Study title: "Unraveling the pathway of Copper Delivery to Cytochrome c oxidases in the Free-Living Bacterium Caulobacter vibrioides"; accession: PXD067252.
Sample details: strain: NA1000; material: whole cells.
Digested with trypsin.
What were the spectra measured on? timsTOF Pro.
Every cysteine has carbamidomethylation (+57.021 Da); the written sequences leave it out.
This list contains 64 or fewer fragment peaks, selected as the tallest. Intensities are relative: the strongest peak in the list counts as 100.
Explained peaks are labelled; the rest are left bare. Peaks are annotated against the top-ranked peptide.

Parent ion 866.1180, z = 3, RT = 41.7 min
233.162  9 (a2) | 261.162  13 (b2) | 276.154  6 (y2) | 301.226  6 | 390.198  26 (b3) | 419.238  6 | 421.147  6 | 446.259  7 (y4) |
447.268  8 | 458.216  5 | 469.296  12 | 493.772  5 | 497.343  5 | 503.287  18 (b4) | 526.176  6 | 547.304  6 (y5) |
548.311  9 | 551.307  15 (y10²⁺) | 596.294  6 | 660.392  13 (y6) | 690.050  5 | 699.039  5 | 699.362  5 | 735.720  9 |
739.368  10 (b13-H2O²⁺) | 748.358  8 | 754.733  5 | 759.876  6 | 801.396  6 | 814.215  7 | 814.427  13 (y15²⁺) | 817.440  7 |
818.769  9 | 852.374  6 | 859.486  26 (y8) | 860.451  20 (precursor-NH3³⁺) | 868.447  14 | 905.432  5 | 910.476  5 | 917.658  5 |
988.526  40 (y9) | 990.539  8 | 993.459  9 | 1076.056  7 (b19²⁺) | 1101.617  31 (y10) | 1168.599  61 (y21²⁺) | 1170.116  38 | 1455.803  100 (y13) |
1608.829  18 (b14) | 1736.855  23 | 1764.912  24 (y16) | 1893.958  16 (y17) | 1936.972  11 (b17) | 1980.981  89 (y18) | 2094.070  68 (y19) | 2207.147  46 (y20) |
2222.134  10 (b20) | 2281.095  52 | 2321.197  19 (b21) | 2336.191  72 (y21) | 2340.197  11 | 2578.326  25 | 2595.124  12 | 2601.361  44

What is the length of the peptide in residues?
Number of residues: 23.

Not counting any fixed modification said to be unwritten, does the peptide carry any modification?
None.

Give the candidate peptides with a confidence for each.
FLELLSEHGDPEKIEAQLTAVEK
Confidence in the match: near certain, 99%

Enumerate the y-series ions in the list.
y2, y4, y5, y6, y8, y9, y10, y13, y15, y16, y17, y18, y19, y20 and y21.